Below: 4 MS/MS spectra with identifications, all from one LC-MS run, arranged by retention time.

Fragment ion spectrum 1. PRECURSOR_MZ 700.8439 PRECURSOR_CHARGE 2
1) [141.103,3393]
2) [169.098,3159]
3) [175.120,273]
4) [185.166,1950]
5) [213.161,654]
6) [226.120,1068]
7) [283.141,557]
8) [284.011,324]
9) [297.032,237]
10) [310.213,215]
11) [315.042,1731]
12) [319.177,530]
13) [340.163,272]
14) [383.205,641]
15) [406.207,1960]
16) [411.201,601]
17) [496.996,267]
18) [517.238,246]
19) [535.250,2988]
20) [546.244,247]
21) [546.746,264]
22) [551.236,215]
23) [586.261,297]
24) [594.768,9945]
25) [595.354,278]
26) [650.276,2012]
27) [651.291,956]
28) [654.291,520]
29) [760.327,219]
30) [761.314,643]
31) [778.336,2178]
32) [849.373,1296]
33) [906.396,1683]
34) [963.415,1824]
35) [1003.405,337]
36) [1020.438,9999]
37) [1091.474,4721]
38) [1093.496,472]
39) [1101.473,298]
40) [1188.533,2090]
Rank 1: VLPAGGGAQDESGSR 99%
Chemical formula: C56H93N19O23; Explained intensity: 90%; Protein match: PWWP domain-containing DNA repair factor 3A (PWWP3A, Q2TAK8)
Fragment matches: 1020.438 is y11 | 594.768 is y13^2 | 1091.474 is y12 | 141.103 is int. PA-CO | 169.098 is int. PA | 535.250 is y5 | 778.336 is y7 | 1188.533 is y13 | 650.276 is y6 | 406.207 is y4 | 185.166 is a2 | 963.415 is y10 | 906.396 is y9 | 849.373 is y8 | 226.120 is int. PAG | 213.161 is b2 | 761.314 is y7-NH3 | 411.201 is int. PAGGGA | 283.141 is int. PAGG | 319.177 is y3 | 1003.405 is y11-NH3 | 586.261 is y13-NH3^2 | 175.120 is y1 | 340.163 is int. PAGGG | 546.746 is y12^2 M+1 | 546.244 is y12^2 | 517.238 is y5-H2O | 760.327 is y7-H2O | 310.213 is b3

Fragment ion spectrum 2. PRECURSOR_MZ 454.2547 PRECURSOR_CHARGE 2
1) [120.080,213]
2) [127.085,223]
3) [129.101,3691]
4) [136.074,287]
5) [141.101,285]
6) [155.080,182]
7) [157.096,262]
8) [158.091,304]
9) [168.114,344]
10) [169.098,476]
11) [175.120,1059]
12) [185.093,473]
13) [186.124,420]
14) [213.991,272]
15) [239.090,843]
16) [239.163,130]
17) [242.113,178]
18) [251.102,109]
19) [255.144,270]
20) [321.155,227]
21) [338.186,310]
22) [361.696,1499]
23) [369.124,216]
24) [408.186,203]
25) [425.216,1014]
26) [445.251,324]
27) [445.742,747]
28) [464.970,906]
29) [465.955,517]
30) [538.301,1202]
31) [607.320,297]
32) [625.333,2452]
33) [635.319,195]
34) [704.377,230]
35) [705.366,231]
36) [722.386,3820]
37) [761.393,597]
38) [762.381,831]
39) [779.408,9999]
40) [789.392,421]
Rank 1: KGPSLSYR 99%
Chemical formula: C40H66N12O12; Explained intensity: 77%; Protein match: PWWP domain-containing DNA repair factor 3A (PWWP3A, Q2TAK8)
Fragment matches: 779.408 is y7 | 722.386 is y6 | 625.333 is y5 | 361.696 is y6^2 | 538.301 is y4 | 175.120 is y1 | 425.216 is y3 | 762.381 is y7-NH3 | 445.742 is p-NH3^2 | 761.393 is y7-H2O | 169.098 is b2-NH3 | 185.093 is int. PS | 186.124 is b2 | 168.114 is b2-H2O | 445.251 is p-H2O^2 | 338.186 is y2 | 158.091 is y1-NH3 | 607.320 is y5-H2O | 136.074 is Imm-Y | 157.096 is int. PS-CO | 705.366 is y6-NH3 | 704.377 is y6-H2O | 321.155 is y2-NH3 | 408.186 is y3-NH3 | 242.113 is int. GPS | 251.102 is int. SY

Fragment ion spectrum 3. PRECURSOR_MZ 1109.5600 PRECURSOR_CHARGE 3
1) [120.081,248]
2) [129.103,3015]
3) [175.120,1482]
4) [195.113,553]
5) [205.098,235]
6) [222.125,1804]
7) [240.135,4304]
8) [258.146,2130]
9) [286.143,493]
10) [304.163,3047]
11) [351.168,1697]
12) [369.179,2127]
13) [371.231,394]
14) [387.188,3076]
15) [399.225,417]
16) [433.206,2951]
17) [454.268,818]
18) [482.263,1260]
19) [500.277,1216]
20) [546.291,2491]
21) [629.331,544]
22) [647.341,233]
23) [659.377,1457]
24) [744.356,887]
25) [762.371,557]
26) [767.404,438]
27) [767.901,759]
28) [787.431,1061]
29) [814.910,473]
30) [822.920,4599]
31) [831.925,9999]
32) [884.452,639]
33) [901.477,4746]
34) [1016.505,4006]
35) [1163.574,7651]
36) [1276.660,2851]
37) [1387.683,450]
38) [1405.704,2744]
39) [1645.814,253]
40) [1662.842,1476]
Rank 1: (ac)-AEEKYIKGPSLSYREKEIFDNQLLEER 90%
Chemical formula: C148H232N38O49; Explained intensity: 84%; Protein match: PWWP domain-containing DNA repair factor 3A (PWWP3A, Q2TAK8)
Fragment matches: 831.925 is y13^2 | 1163.574 is y9 | 901.477 is y7 | 822.920 is y13-H2O^2 | 240.135 is int. EK-H2O | 1016.505 is y8 | 387.188 is int. EEK | 304.163 is y2 | 433.206 is y3 | 1276.660 is y10 | 1405.704 is y11 | 546.291 is y4 | 258.146 is int. EK | 369.179 is int. EEK-H2O | 175.120 is y1 | 1662.842 is y13 | 659.377 is y5 | 500.277 is int. EKEI | 787.431 is y6 | 767.901 is y12^2 M+1 | 884.452 is y7-NH3 | 1387.683 is y11-H2O | 767.404 is y12^2 | 371.231 is int. KEI | 1645.814 is y13-NH3 | 120.081 is Imm-F

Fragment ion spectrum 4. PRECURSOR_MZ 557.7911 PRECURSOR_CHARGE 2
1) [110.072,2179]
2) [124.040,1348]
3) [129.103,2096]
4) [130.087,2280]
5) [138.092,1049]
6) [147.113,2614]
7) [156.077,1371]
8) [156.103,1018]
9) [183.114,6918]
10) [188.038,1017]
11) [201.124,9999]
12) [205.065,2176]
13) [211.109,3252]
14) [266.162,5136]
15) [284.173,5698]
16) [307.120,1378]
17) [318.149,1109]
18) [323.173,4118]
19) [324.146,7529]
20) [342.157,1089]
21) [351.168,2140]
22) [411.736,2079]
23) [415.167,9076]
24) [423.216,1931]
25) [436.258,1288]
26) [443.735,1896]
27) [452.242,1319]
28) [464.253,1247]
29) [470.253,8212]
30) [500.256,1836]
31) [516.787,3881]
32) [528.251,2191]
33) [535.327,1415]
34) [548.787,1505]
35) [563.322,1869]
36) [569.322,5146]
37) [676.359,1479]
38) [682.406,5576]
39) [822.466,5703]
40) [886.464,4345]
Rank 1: EVGM(ox)LVWHK 99%
Chemical formula: C51H79N13O13S; Explained intensity: 73%; Protein match: PWWP domain-containing DNA repair factor 3A (PWWP3A, Q2TAK8)
Fragment matches: 201.124 is a2 | 415.167 is b4-H2O | 470.253 is y3 | 324.146 is int. WH | 822.466 is y7-CH4SO | 284.173 is y2 | 682.406 is y5 | 569.322 is y4 | 266.162 is y2-H2O | 886.464 is y7 | 211.109 is b2-H2O | 147.113 is y1 | 130.087 is y1-NH3 | 528.251 is b5-H2O | 110.072 is Imm-H | 205.065 is int. GM(ox) | 129.103 is y1-H2O | 411.736 is y7-CH4SO^2 | 423.216 is int. VWH | 443.735 is y7^2 | 548.787 is p-H2O^2 | 452.242 is y3-H2O | 318.149 is int. GM(ox)L

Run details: Sample species: Homo sapiens. Method used for fragmentation: HCD.